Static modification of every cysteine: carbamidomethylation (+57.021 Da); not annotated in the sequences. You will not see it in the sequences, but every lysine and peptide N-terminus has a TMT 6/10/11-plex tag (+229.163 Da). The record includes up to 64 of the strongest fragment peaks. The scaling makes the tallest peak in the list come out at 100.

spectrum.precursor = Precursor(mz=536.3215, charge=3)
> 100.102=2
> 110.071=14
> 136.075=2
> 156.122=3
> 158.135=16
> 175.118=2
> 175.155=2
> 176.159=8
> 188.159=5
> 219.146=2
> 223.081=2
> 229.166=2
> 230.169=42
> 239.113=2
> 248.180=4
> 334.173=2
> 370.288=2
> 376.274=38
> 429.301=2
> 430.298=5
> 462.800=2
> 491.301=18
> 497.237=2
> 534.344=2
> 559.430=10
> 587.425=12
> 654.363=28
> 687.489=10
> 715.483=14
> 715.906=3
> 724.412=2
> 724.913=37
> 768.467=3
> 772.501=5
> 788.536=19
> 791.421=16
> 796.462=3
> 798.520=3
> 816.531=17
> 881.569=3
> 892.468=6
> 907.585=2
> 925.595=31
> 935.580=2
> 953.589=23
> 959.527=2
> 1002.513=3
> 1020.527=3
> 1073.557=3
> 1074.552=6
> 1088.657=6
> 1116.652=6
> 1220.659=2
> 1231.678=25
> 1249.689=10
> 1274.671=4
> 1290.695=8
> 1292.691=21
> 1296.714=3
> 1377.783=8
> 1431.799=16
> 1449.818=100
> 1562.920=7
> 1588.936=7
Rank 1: KQTHYDK (99%)
Modified residues: only the fixed ones
Elemental formula: C64[13C]12H122N15[15N]3O19
Calculated mass: 1605.9447 Da
Precursor mass error: -1.3 ppm
Protein's organism: Nematostella vectensis
Labelled peaks: 110.071: imm H | 136.075: imm Y | 230.169: cleaved tag | 239.113: TH internal | 376.274: y1 | 491.301: y2 | 559.430: a1 | 587.425: b1 | 654.363: y3 | 687.489: a2 | 715.483: b2 | 788.536: a3 | 791.421: y4 | 798.520: b3-H2O | 816.531: b3 | 892.468: y5 | 925.595: a4 | 935.580: b4-H2O | 953.589: b4 | 1002.513: y6-H2O | 1020.527: y6 | 1088.657: a5 | 1116.652: b5 | 1231.678: b6

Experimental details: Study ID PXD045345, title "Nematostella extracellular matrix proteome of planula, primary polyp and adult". Biological source: Nematostella vectensis. The sample: material: decellularized mesoglea (extracellular matrix). Enzyme: trypsin. The instrument in this experiment was Q Exactive.